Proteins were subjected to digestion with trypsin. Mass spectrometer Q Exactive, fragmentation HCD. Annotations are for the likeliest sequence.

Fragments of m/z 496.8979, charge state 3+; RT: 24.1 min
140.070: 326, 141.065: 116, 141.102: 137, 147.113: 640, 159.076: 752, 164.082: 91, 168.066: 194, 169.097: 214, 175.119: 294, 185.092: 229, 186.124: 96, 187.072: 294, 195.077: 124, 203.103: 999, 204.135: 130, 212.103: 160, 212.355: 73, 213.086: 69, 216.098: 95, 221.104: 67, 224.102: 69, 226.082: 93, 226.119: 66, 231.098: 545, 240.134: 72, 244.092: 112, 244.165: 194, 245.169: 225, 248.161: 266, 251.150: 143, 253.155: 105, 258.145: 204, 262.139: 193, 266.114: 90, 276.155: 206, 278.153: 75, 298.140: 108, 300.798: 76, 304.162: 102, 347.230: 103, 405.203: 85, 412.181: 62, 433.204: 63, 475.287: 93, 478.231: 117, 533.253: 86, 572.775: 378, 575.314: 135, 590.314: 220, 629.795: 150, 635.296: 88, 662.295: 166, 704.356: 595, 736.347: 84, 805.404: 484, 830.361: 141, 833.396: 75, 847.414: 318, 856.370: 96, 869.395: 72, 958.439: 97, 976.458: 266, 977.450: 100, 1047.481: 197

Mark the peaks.
147.113 y1
203.103 y3^2
213.086 b2-H2O
231.098 b2
258.145 y2-H2O
276.155 y2
298.140 internal-PAE
405.203 y3
412.181 internal-ENPA
533.253 y4
572.775 y10^2
629.795 y11^2
662.295 y5
847.414 y7
958.439 y8-H2O
976.458 y8
1047.481 y9

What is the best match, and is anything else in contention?
TENPAEGKEQEEK
P(correct): 99%
Runners-up: n/a